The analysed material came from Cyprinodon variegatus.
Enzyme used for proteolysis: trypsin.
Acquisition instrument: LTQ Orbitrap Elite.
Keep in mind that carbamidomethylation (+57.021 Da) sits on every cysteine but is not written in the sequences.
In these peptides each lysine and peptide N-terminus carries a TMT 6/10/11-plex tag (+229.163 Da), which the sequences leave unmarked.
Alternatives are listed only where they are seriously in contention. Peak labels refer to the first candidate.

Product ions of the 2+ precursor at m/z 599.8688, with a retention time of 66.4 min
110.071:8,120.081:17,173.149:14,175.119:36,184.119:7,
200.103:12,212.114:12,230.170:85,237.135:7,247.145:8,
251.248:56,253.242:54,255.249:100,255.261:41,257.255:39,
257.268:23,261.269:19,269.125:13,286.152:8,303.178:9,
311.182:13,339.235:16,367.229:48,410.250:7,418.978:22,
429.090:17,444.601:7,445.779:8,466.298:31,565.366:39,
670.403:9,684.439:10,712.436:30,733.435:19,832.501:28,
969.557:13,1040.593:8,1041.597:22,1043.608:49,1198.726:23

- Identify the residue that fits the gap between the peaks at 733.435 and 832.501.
  Difference 99.066, in line with valine (V) (residue mass 99.068).

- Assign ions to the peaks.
  175.12 y1 +R
303.18 y2 +Q
733.44 y6
832.50 y7 +V
367.23 b1 +H
466.30 b2 +V
565.37 b3 +V
712.44 b4 +F
286.15 y2-17
339.24 a1
684.44 a4
1198.73 parent
110.07 immonium H
120.08 immonium F
230.17 cleaved tag

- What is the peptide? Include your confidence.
  HVVFIAQR (99%)

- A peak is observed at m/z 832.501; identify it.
  That's y7 at m/z 832.501, in other words the last 7 residues (VVFIAQR), charge 1+.